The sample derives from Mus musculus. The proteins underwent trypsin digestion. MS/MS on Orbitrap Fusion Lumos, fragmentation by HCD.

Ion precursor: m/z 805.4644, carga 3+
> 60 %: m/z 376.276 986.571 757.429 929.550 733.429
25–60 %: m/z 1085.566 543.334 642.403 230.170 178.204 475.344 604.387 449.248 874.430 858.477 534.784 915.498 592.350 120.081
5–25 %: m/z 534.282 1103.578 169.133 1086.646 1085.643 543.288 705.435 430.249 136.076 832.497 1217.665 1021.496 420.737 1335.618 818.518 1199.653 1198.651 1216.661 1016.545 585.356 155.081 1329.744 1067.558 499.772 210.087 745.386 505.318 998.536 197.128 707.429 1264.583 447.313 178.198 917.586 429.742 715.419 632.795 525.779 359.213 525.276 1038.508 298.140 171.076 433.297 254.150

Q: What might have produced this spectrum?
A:
#1 [TMT6plex]-EAIVDTGTSLLVGPVEEVK[TMT6plex]: confident, 99%

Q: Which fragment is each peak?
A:
376.28	y1
475.34	y2
604.39	y3
733.43	y4
832.50	y5
929.55	y6
986.57	y7
1085.64	y8
359.21	b1
430.25	b2
543.33	b3
642.40	b4
757.43	b5
858.48	b6
915.50	b7
1016.55	b8
1103.58	b9
1216.66	b10
1329.74	b11
715.42	y4-H2O
998.54	b8-H2O
1085.57	b9-H2O
1198.65	b10-H2O
155.08	int(GP)
169.13	int(PV-CO)
197.13	int(PV)
254.15	int(VGP)
230.17	intact tag
1086.65	y8 isotope
1199.65	b10-H2O isotope
1217.67	b10 isotope